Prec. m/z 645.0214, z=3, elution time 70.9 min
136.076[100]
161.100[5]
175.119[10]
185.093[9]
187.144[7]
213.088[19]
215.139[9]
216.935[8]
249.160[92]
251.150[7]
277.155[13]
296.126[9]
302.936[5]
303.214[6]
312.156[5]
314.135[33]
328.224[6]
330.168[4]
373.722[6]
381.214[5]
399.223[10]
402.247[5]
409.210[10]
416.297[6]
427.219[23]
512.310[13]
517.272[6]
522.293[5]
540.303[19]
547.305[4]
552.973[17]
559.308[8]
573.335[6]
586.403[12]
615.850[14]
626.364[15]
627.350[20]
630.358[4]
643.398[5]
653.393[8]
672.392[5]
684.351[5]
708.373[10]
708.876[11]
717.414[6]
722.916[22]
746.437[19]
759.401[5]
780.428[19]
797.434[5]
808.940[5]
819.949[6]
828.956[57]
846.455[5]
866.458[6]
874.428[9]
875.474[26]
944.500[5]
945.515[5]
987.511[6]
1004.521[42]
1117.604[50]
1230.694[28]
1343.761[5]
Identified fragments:
303.214: y2
416.297: y3
586.403: y5
746.437: y6
373.722: y6++
875.474: y7
1004.521: y8
1117.604: y9
559.308: y9++
1230.694: y10
615.850: y10++
1343.761: y11
672.392: y11++
722.916: y12++
780.428: y13++
828.956: y14++
552.973: y14+++
277.155: b2
819.949: y14-H2O++
249.160: a2
185.093: internal-PD-CO
187.144: internal-TL-CO
213.088: internal-PD
215.139: internal-TL
296.126: internal-PDT-H2O
312.156: internal-DTL-H2O
314.135: internal-PDT
328.224: internal-TLL
330.168: internal-DTL
427.219: internal-LPDT
540.303: internal-PDTLL
136.076: imm. Y
Possible identities:
- YLPDTLLLEEC(+57.02)GLLRK - almost certain
Mods: carbamidomethylation on C11
Molecular formula: C87H145N21O26S
Precursor mass error: +1.7 ppm
Share of listed intensity explained: 75%
Order not shown by the fragments: Y1-L2, G12-L13, R15-K16

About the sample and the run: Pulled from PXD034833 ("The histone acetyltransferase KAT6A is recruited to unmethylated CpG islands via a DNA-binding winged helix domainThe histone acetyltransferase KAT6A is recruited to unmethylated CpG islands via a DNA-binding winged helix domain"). The sample analysed here came from Homo sapiens. Affinity purification–mass spectrometry to identify interaction partners of the histone acetyltransferase KAT6A. FLAG-HA-tagged wild-type KAT6A, a winged helix WH1 KQ-AA DNA-binding mutant and a FLAG-HA-GFP control were stably expressed in HEK293 cells and immunoprecipitated, in biological triplicates. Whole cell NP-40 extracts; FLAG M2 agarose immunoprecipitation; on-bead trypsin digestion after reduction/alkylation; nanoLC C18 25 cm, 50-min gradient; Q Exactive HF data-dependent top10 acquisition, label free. Sample conditions: strain: HEK293; material: cells; extract: FLAG immunoprecipitation. Enzymatic digestion was performed using trypsin. For these measurements the instrument was Q Exactive HF and fragmentation was done by HCD.